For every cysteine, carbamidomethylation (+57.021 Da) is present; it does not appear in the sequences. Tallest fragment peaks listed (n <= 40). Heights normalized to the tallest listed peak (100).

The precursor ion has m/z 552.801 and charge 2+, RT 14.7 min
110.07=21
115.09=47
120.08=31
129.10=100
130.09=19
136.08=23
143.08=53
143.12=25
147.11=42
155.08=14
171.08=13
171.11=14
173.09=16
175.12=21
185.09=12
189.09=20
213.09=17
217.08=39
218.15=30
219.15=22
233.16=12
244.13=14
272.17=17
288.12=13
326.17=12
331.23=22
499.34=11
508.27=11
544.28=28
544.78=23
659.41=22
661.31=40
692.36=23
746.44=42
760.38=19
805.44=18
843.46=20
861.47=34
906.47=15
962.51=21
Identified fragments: y1 = 147.11, y2 = 218.15, y3 = 331.23, y7 = 659.41, y8 = 746.44, y9 = 861.47, y10 = 962.51, b2 = 143.08, b3 = 244.13, y1-18 = 129.10, y1-17 = 130.09, y9-18 = 843.46, y11-18^2+ = 508.27, a2 = 115.09, prec-17^2+ = 544.28, internal AV-28 = 143.12, internal AT-18 = 155.08, internal AV = 171.11, internal AT = 173.09, internal TD-28 = 189.09, internal TD = 217.08, internal ATD = 288.12
Candidate: AATDSGTAVLAK, 99%
Mods: none | Elemental formula: C46H81N13O18 | Calculated monoisotopic mass: 1103.5823 Da | Explained intensity: 65% | Bond coverage: 7 of 11 | Neutral mass: 1103.587 Da | Residues the ladder does not order: G6-V9

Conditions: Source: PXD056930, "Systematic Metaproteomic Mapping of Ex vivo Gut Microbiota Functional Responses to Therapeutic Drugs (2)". Cleavage enzyme: trypsin. How were the spectra acquired? On Orbitrap Exploris 480, using HCD.